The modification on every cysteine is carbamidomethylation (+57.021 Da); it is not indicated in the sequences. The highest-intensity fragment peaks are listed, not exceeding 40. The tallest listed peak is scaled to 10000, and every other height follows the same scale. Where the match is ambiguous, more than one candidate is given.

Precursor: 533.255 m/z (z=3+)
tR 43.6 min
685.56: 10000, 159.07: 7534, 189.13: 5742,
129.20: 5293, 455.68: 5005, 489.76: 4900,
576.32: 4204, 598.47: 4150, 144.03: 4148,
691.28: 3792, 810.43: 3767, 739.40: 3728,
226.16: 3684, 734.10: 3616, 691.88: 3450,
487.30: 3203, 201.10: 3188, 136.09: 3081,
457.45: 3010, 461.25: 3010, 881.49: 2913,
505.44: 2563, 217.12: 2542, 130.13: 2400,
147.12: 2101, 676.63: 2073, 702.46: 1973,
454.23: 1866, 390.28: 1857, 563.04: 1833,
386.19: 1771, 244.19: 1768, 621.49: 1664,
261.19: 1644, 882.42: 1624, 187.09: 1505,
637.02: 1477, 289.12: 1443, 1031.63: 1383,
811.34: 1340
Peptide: DTWADKAAYDATAAK (almost certain)
Matched intensity: 52%
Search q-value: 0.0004
Measured neutral mass: 1596.743 Da
Fragment assignments: [(129.20, "y1-H2O"), (136.09, "imm Y"), (147.12, "y1"), (159.07, "imm W"), (189.13, "a2"), (201.10, "y2-NH3"), (217.12, "b2"), (289.12, "y3"), (390.28, "y4"), (461.25, "y5"), (505.44, "y10++"), (563.04, "y11++"), (576.32, "y6"), (598.47, "y12++"), (691.28, "y13++ or b13++"), (739.40, "y7"), (810.43, "y8"), (811.34, "y8 iso1"), (881.49, "y9"), (882.42, "y9 iso1")]

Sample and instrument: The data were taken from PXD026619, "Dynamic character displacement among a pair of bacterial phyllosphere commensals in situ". Organisms in this study: Rhizobium sp. Leaf68 and Sphingomonas sp. Leaf257. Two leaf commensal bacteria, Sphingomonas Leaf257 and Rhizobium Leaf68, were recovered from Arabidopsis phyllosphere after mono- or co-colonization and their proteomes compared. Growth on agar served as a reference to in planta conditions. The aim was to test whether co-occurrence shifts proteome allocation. Protein cleavage by trypsin. Acquisition: HCD on Orbitrap Fusion. MS2 resolution: low (0.5 m/z tolerance).